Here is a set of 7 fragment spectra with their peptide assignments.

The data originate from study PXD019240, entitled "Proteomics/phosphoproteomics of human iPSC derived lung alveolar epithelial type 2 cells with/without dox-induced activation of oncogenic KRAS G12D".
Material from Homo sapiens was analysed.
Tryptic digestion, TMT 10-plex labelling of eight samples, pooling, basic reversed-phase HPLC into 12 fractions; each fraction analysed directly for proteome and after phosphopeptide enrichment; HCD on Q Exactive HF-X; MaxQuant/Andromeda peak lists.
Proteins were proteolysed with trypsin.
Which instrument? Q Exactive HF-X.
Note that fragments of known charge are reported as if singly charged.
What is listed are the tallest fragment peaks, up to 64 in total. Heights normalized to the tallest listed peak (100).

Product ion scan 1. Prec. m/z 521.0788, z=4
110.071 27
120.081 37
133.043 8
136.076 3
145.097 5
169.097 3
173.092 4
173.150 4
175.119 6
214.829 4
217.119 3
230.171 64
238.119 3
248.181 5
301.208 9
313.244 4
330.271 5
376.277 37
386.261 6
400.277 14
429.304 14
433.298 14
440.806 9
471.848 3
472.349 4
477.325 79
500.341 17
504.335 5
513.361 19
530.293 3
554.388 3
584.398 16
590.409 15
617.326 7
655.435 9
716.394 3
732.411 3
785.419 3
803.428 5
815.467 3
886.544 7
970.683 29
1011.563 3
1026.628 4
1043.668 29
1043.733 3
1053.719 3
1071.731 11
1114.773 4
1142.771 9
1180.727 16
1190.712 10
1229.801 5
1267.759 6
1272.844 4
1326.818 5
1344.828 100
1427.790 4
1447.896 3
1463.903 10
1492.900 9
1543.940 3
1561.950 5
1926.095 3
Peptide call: K[+229.1629]AALK[+229.1629]TASDFITK[+229.1629]
How sure: 0.98
Molecular formula: C87[13C]12H168N19[15N]3O25; Precursor mass error: -0.2 ppm; Bond coverage: 10 of 12; Taxon: Homo sapiens
Ion assignments:
110.071 27 none
120.081 37 imm(F)
133.043 8 none
136.076 3 none
145.097 5 internal TA-CO
169.097 3 none
173.092 4 internal TA
173.150 4 none
175.119 6 none
214.829 4 none
217.119 3 none
230.171 64 tag ion
238.119 3 none
248.181 5 none
301.208 9 none
313.244 4 none
330.271 5 a1
376.277 37 y1
386.261 6 none
400.277 14 none
429.304 14 b2
433.298 14 none
440.806 9 none
471.848 3 none
472.349 4 a3
477.325 79 y2
500.341 17 b3
504.335 5 none
513.361 19 none
530.293 3 none
554.388 3 none
584.398 16 none
590.409 15 y3
617.326 7 none
655.435 9 none
716.394 3 none
732.411 3 none
785.419 3 none
803.428 5 none
815.467 3 none
886.544 7 none
970.683 29 b5
1011.563 3 none
1026.628 4 none
1043.668 29 none
1043.733 3 a6
1053.719 3 b6-H2O
1071.731 11 b6
1114.773 4 a7
1142.771 9 b7
1180.727 16 none
1190.712 10 none
1229.801 5 b8
1267.759 6 none
1272.844 4 none
1326.818 5 b9-H2O
1344.828 100 b9
1427.790 4 none
1447.896 3 none
1463.903 10 none
1492.900 9 none
1543.940 3 none
1561.950 5 none
1926.095 3 none

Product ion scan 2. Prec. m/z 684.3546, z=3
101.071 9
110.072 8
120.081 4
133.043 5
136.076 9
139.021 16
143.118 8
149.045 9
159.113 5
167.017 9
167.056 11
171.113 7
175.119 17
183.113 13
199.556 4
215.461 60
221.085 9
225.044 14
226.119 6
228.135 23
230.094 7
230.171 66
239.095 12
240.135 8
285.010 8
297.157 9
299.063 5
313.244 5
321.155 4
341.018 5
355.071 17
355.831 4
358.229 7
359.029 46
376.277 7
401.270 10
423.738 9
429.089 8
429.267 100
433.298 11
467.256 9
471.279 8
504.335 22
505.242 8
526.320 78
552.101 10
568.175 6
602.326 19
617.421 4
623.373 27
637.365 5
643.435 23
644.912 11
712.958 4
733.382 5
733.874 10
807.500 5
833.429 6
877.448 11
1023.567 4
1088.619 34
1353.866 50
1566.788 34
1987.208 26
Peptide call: GAVASVTFDDFHK[+229.1629]NSAR
How sure: 0.99
Molecular formula: C87[13C]4H140N25[15N]O28; Precursor mass error: -0.7 ppm; Bond coverage: 7 of 16; Taxon: Homo sapiens
Ion assignments:
101.071 9 a2
110.072 8 imm(H)
120.081 4 imm(F)
133.043 5 none
136.076 9 none
139.021 16 none
143.118 8 none
149.045 9 none
159.113 5 none
167.017 9 none
167.056 11 none
171.113 7 none
175.119 17 y1
183.113 13 none
199.556 4 none
215.461 60 none
221.085 9 none
225.044 14 none
226.119 6 none
228.135 23 b3
230.094 7 none
230.171 66 tag ion
239.095 12 none
240.135 8 none
285.010 8 none
297.157 9 none
299.063 5 none
313.244 5 none
321.155 4 none
341.018 5 none
355.071 17 none
355.831 4 none
358.229 7 none
359.029 46 none
376.277 7 none
401.270 10 none
423.738 9 none
429.089 8 none
429.267 100 none
433.298 11 none
467.256 9 none
471.279 8 y6(2+)
504.335 22 none
505.242 8 none
526.320 78 none
552.101 10 none
568.175 6 none
602.326 19 y8(2+)
617.421 4 none
623.373 27 none
637.365 5 none
643.435 23 none
644.912 11 none
712.958 4 none
733.382 5 none
733.874 10 none
807.500 5 none
833.429 6 y12(2+)
877.448 11 none
1023.567 4 none
1088.619 34 y7
1353.866 50 none
1566.788 34 y11
1987.208 26 none

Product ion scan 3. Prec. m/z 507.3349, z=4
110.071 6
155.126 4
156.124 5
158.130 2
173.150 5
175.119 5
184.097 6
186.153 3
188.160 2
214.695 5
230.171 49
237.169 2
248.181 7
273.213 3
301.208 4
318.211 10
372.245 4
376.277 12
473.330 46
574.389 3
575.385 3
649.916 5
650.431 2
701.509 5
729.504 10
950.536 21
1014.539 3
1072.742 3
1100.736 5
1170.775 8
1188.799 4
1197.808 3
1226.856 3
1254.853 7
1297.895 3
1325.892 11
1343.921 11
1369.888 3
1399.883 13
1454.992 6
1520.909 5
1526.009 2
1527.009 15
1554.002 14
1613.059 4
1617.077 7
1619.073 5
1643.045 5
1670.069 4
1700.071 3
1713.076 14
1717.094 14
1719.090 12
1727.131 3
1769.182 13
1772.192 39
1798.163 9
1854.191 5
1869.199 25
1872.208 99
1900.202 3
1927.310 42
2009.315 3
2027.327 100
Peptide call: [+229.1629]-AAK[+229.1629]PK[+229.1629]AAK[+100.0160]PK[+229.1629]
How sure: 0.90
Molecular formula: C82[13C]16H168N18[15N]4O22; Precursor mass error: -0.8 ppm; Bond coverage: 7 of 9; Taxon: Homo sapiens
Ion assignments:
110.071 6 none
155.126 4 none
156.124 5 none
158.130 2 none
173.150 5 none
175.119 5 none
184.097 6 none
186.153 3 none
188.160 2 none
214.695 5 none
230.171 49 tag ion
237.169 2 y2(2+)
248.181 7 none
273.213 3 a1
301.208 4 b1
318.211 10 none
372.245 4 b2
376.277 12 y1
473.330 46 y2
574.389 3 none
575.385 3 none
649.916 5 none
650.431 2 none
701.509 5 a3
729.504 10 b3
950.536 21 none
1014.539 3 none
1072.742 3 none
1100.736 5 none
1170.775 8 none
1188.799 4 none
1197.808 3 none
1226.856 3 a6
1254.853 7 b6
1297.895 3 a7
1325.892 11 b7
1343.921 11 none
1369.888 3 none
1399.883 13 none
1454.992 6 none
1520.909 5 none
1526.009 2 a8
1527.009 15 none
1554.002 14 b8
1613.059 4 none
1617.077 7 none
1619.073 5 none
1643.045 5 none
1670.069 4 none
1700.071 3 none
1713.076 14 none
1717.094 14 none
1719.090 12 none
1727.131 3 none
1769.182 13 none
1772.192 39 none
1798.163 9 none
1854.191 5 none
1869.199 25 none
1872.208 99 none
1900.202 3 none
1927.310 42 none
2009.315 3 none
2027.327 100 none

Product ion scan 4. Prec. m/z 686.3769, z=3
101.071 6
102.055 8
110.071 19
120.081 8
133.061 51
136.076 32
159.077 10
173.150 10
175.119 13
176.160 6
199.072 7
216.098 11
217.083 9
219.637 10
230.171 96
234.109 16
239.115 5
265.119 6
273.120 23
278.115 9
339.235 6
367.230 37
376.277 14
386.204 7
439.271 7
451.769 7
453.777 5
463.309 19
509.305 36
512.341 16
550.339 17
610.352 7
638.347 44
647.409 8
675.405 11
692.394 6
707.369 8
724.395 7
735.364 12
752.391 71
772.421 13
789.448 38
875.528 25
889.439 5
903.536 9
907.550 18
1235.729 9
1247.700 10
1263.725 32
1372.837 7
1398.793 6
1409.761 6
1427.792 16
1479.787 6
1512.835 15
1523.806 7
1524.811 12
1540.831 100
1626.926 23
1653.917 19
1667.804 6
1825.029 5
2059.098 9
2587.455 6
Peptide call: [+229.1629]-HAAENPGK[+229.1629]YNILGTN
How sure: 0.99
Molecular formula: C85[13C]8H147N23[15N]2O27; Precursor mass error: -0.9 ppm; Bond coverage: 10 of 14; Taxon: Homo sapiens
Ion assignments:
101.071 6 none
102.055 8 imm(E)
110.071 19 imm(H)
120.081 8 none
133.061 51 y1
136.076 32 imm(Y)
159.077 10 internal GT
173.150 10 none
175.119 13 none
176.160 6 none
199.072 7 none
216.098 11 y2-H2O
217.083 9 y2-NH3
219.637 10 b2(2+)
230.171 96 tag ion
234.109 16 y2
239.115 5 none
265.119 6 none
273.120 23 y3-H2O
278.115 9 internal YN
339.235 6 a1
367.230 37 b1
376.277 14 none
386.204 7 y4-H2O
439.271 7 none
451.769 7 none
453.777 5 none
463.309 19 none
509.305 36 b3
512.341 16 internal PGK[+229.1629]
550.339 17 none
610.352 7 a4
638.347 44 b4
647.409 8 none
675.405 11 internal PGK[+229.1629]Y
692.394 6 internal GK[+229.1629]YN
707.369 8 none
724.395 7 a5
735.364 12 b5-NH3
752.391 71 b5
772.421 13 none
789.448 38 internal PGK[+229.1629]YN
875.528 25 none
889.439 5 b7-NH3
903.536 9 none
907.550 18 none
1235.729 9 a8
1247.700 10 none
1263.725 32 b8
1372.837 7 none
1398.793 6 none
1409.761 6 b9-NH3
1427.792 16 none
1479.787 6 none
1512.835 15 a10
1523.806 7 b10-NH3
1524.811 12 b10-NH3 isotope
1540.831 100 b10
1626.926 23 none
1653.917 19 b11
1667.804 6 none
1825.029 5 none
2059.098 9 none
2587.455 6 none

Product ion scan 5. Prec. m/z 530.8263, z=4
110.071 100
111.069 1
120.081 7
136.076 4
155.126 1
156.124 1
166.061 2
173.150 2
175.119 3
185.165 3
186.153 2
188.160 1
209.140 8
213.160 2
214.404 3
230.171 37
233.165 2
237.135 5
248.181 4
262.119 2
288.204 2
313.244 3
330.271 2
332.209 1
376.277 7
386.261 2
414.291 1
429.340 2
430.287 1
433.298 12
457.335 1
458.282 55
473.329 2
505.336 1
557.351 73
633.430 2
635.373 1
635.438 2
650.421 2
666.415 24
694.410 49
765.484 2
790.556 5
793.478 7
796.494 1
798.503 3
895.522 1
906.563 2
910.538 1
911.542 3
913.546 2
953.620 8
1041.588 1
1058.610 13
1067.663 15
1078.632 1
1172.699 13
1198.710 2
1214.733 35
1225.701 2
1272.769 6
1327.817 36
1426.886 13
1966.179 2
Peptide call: [+229.1629]-K[+100.0160]VHVIFNYK[+229.1629]GK[+229.1629]
How sure: 0.90
Molecular formula: C92[13C]12H165N20[15N]3O23; Precursor mass error: -0.1 ppm; Bond coverage: 10 of 10; Taxon: Homo sapiens
Ion assignments:
110.071 100 imm(H)
111.069 1 none
120.081 7 imm(F)
136.076 4 imm(Y)
155.126 1 none
156.124 1 none
166.061 2 none
173.150 2 none
175.119 3 none
185.165 3 internal VI-CO
186.153 2 none
188.160 1 none
209.140 8 internal VH-CO
213.160 2 internal VI
214.404 3 none
230.171 37 tag ion
233.165 2 none
237.135 5 internal VH
248.181 4 none
262.119 2 internal FN
288.204 2 none
313.244 3 none
330.271 2 none
332.209 1 none
376.277 7 y1
386.261 2 none
414.291 1 none
429.340 2 none
430.287 1 a1
433.298 12 y2
457.335 1 none
458.282 55 b1
473.329 2 none
505.336 1 none
557.351 73 b2
633.430 2 none
635.373 1 internal NYK[+229.1629]
635.438 2 none
650.421 2 none
666.415 24 a3
694.410 49 b3
765.484 2 a4
790.556 5 y3
793.478 7 b4
796.494 1 none
798.503 3 none
895.522 1 none
906.563 2 b5
910.538 1 none
911.542 3 none
913.546 2 none
953.620 8 y4
1041.588 1 none
1058.610 13 none
1067.663 15 y5
1078.632 1 none
1172.699 13 none
1198.710 2 none
1214.733 35 y6
1225.701 2 none
1272.769 6 none
1327.817 36 y7
1426.886 13 y8
1966.179 2 none

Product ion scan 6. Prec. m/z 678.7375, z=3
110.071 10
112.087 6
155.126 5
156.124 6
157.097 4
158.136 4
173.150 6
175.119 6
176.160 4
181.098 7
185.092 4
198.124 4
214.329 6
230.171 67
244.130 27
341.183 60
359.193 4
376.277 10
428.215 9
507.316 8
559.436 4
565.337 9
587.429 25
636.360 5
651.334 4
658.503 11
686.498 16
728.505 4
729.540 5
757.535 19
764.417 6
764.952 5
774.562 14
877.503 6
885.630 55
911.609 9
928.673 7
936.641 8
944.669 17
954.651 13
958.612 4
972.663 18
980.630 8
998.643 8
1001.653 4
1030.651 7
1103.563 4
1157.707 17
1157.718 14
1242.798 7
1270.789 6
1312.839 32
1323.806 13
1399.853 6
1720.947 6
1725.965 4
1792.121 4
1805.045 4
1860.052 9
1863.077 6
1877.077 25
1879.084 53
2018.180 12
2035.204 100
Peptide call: NEK[+229.1629]K[+229.1629]AQIQEMK[+229.1629]
How sure: 0.90
Molecular formula: C80[13C]12H159N20[15N]3O25S; Precursor mass error: -0.3 ppm; Bond coverage: 6 of 10; Taxon: Homo sapiens
Ion assignments:
110.071 10 none
112.087 6 none
155.126 5 none
156.124 6 none
157.097 4 none
158.136 4 none
173.150 6 none
175.119 6 none
176.160 4 none
181.098 7 none
185.092 4 none
198.124 4 none
214.329 6 none
230.171 67 tag ion
244.130 27 none
341.183 60 none
359.193 4 none
376.277 10 y1
428.215 9 none
507.316 8 y2
559.436 4 none
565.337 9 none
587.429 25 none
636.360 5 y3
651.334 4 none
658.503 11 none
686.498 16 none
728.505 4 none
729.540 5 none
757.535 19 none
764.417 6 y4
764.952 5 none
774.562 14 none
877.503 6 y5
885.630 55 none
911.609 9 none
928.673 7 none
936.641 8 none
944.669 17 none
954.651 13 none
958.612 4 b4
972.663 18 none
980.630 8 none
998.643 8 none
1001.653 4 none
1030.651 7 none
1103.563 4 none
1157.707 17 b6
1157.718 14 none
1242.798 7 a7
1270.789 6 b7
1312.839 32 none
1323.806 13 none
1399.853 6 none
1720.947 6 none
1725.965 4 none
1792.121 4 none
1805.045 4 none
1860.052 9 none
1863.077 6 none
1877.077 25 none
1879.084 53 none
2018.180 12 none
2035.204 100 none

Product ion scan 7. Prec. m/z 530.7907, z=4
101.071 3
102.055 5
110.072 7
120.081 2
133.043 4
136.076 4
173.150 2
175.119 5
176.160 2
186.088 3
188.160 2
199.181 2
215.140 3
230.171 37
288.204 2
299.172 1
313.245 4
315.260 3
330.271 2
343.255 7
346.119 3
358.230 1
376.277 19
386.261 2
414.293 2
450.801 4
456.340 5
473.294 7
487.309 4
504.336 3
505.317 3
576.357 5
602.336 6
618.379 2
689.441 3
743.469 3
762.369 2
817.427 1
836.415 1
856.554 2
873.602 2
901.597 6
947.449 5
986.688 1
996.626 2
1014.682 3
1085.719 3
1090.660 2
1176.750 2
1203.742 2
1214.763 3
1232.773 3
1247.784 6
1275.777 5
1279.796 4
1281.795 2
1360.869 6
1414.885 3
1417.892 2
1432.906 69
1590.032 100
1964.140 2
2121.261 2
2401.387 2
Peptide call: DK[+229.1629]EC[+57.0215]GQLLISENQK[+229.1629]
How sure: 0.90
Molecular formula: C84[13C]8H156N22[15N]2O30S; Precursor mass error: -0.6 ppm; Bond coverage: 7 of 13; Taxon: Homo sapiens
Ion assignments:
101.071 3 imm(Q)
102.055 5 imm(E)
110.072 7 none
120.081 2 none
133.043 4 imm(C(cam))
136.076 4 none
173.150 2 none
175.119 5 none
176.160 2 none
186.088 3 none
188.160 2 none
199.181 2 none
215.140 3 none
230.171 37 tag ion
288.204 2 none
299.172 1 none
313.245 4 none
315.260 3 none
330.271 2 none
343.255 7 none
346.119 3 none
358.230 1 none
376.277 19 y1
386.261 2 none
414.293 2 none
450.801 4 none
456.340 5 none
473.294 7 b2
487.309 4 y2-NH3
504.336 3 y2
505.317 3 none
576.357 5 none
602.336 6 b3
618.379 2 y3
689.441 3 none
743.469 3 none
762.369 2 b4
817.427 1 y5-NH3
836.415 1 none
856.554 2 none
873.602 2 none
901.597 6 none
947.449 5 b6
986.688 1 none
996.626 2 none
1014.682 3 none
1085.719 3 none
1090.660 2 none
1176.750 2 none
1203.742 2 none
1214.763 3 none
1232.773 3 none
1247.784 6 none
1275.777 5 none
1279.796 4 none
1281.795 2 none
1360.869 6 none
1414.885 3 none
1417.892 2 none
1432.906 69 none
1590.032 100 none
1964.140 2 none
2121.261 2 none
2401.387 2 none